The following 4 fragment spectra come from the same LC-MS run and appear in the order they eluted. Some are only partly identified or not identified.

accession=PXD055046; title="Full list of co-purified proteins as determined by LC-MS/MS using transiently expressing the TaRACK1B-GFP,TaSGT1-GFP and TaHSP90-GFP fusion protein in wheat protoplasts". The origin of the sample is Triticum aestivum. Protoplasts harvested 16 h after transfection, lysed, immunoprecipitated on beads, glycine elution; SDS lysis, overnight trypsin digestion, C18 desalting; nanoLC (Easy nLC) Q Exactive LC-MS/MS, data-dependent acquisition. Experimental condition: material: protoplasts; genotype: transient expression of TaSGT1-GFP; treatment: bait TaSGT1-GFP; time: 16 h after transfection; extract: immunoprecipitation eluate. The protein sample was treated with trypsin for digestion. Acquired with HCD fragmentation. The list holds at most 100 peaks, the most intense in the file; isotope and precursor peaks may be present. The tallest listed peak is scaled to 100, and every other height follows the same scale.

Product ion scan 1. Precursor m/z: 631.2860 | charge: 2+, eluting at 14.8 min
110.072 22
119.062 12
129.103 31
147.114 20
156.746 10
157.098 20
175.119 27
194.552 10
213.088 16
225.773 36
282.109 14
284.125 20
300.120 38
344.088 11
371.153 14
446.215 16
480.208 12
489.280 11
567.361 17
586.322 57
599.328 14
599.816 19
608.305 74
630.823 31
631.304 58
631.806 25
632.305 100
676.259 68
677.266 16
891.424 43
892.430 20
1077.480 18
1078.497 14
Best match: SPDAPADPPTSGK with a sodium ion in place of a proton (+21.982 Da); the site is not settled
Confidence: 0.40
Competing matches: something unlisted, 0.60
Peaks accounted for: 129.103 [y1-H2O]; 147.114 [y1]; 157.098 [a2]; 213.088 [internal PD]; 282.109 [b3-H2O]; 284.125 [internal PDA]; 300.120 [b3]; 371.153 [b4]; 446.215 [y9 2+]; 586.322 [y6]; 676.259 [b7]; 677.266 [b7 M+1]; 891.424 [y9]; 892.430 [y9 M+1]; 1077.480 [y11]

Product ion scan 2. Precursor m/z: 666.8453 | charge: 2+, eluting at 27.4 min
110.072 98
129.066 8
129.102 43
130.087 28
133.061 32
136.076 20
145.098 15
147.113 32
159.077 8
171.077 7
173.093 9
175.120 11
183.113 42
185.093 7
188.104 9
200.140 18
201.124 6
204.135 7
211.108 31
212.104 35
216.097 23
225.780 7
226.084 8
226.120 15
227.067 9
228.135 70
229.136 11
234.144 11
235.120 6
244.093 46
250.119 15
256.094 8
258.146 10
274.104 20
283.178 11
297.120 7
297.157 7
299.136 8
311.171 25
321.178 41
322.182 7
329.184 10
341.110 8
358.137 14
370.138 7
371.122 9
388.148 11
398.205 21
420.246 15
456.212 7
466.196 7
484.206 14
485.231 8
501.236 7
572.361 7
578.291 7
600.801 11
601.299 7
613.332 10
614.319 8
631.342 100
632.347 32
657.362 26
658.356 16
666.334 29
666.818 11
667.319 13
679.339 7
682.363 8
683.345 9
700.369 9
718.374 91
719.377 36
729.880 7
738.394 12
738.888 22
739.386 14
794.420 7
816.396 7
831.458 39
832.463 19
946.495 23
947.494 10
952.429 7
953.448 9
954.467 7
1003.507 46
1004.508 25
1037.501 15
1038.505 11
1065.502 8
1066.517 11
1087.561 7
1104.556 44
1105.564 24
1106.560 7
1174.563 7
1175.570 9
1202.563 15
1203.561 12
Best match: LNTGDISPNVSSK at M+1
Confidence: 0.99
Competing matches: nothing close
Residues whose order the peaks leave open: L1-N2, P8-N9
Peaks accounted for: 129.102 [y1-H2O]; 130.087 [y1-NH3]; 147.113 [y1]; 159.077 [internal TG]; 183.113 [internal IS-H2O]; 185.093 [internal SP]; 188.104 [internal NT-CO]; 200.140 [a2]; 201.124 [internal IS]; 211.108 [b2-NH3]; 212.104 [internal PN]; 216.097 [internal NT]; 228.135 [b2]; 229.136 [b2 M+1]; 234.144 [y2]; 256.094 [internal TGD-H2O]; 274.104 [internal TGD]; 299.136 [internal SPN]; 311.171 [b3-H2O]; 321.178 [y3]; 322.182 [y3 M+1]; 329.184 [b3]; 388.148 [internal NTGD]; 398.205 [internal SPNV]; 420.246 [y4]; 484.206 [b5-NH3]; 501.236 [b5]; 600.801 [y12-H2O 2+]; 601.299 [y12-H2O 2+ M+1]; 613.332 [y6-H2O]; 614.319 [b6]; 631.342 [y6]; 632.347 [y6 M+1]; 700.369 [y7-H2O]; 718.374 [y7]; 719.377 [y7 M+1]; 831.458 [y8]; 832.463 [y8 M+1]; 946.495 [y9]; 947.494 [y9 M+1]; 1003.507 [y10]; 1004.508 [y10 M+1]; 1104.556 [y11]; 1105.564 [y11 M+1]; 1106.560 [y11 M+2]

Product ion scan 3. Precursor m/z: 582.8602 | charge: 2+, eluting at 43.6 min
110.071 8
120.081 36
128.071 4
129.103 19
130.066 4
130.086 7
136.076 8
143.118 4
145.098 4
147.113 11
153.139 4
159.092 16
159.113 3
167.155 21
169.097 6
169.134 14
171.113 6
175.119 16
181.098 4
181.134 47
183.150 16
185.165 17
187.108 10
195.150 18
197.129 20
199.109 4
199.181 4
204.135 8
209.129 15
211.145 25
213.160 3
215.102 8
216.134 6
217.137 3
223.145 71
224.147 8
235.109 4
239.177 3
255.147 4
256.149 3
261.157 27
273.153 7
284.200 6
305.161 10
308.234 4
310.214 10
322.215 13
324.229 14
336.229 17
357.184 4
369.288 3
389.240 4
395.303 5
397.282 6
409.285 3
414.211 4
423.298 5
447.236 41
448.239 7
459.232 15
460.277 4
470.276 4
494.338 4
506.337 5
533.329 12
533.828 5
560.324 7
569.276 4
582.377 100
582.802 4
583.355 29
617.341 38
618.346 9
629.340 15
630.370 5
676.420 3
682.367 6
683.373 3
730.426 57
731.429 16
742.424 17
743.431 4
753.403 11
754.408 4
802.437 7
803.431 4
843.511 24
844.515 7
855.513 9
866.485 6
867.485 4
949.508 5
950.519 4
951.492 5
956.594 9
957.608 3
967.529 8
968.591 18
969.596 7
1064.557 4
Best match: VPLILS(-18.01)IWGGK
Confidence: 0.90
Competing matches: nothing close
Residues whose order the peaks leave open: none
Peaks accounted for: 129.103 [y1-H2O]; 130.086 [y1-NH3]; 147.113 [y1]; 159.092 [imm(W)]; 169.134 [a2]; 187.108 [y2-NH3]; 197.129 [b2]; 204.135 [y2]; 261.157 [y3]; 310.214 [b3]; 324.229 [internal PLI]; 395.303 [a4]; 409.285 [internal LILS(-18.01)]; 423.298 [b4]; 447.236 [y4]; 448.239 [y4 M+1]; 506.337 [internal PLILS(-18.01)]; 533.329 [y10 2+]; 533.828 [y10 2+ M+1]; 560.324 [y5]; 629.340 [y6]; 742.424 [y7]; 743.431 [y7 M+1]; 855.513 [y8]; 968.591 [y9]; 969.596 [y9 M+1]

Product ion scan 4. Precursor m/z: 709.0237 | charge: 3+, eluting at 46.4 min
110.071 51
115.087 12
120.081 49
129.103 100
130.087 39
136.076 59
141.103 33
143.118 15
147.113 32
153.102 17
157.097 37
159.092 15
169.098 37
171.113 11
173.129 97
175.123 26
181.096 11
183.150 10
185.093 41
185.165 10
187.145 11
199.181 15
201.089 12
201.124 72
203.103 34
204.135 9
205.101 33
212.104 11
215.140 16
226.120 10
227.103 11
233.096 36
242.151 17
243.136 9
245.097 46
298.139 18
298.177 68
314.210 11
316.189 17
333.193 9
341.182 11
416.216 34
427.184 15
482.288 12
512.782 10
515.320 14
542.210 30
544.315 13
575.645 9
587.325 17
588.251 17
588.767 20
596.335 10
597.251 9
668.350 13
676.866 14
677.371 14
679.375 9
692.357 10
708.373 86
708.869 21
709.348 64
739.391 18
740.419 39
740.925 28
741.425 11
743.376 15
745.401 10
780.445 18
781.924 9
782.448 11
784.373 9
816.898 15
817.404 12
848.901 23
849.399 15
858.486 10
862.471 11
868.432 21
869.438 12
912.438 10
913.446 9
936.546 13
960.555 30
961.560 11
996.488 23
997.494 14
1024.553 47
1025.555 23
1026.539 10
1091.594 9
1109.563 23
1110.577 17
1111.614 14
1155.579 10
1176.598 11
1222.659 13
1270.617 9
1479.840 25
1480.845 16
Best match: TTILPAEEDMPAIM(+15.99)SSFKK
Confidence: 0.40
Competing matches: something unlisted, 0.60
Peaks accounted for: 120.081 [imm(F)]; 129.103 [y1-H2O]; 130.087 [y1-NH3]; 147.113 [y1]; 185.093 [b2-H2O]; 203.103 [b2]; 298.139 [internal PAE]; 298.177 [b3-H2O]; 316.189 [b3]; 427.184 [internal PAEE]; 512.782 [y9 2+]; 542.210 [internal PAEED]; 596.335 [y5]; 679.375 [y6-CH4SO]; 743.376 [y6]; 816.898 [y15-CH4SO 2+]; 817.404 [y15-CH4SO 2+ M+1]; 848.901 [y15 2+]; 849.399 [y15 2+ M+1]; 960.555 [y9-CH4SO]; 961.560 [y9-CH4SO M+1]; 1024.553 [y9]; 1025.555 [y9 M+1]; 1091.594 [y10-CH4SO]; 1270.617 [y11]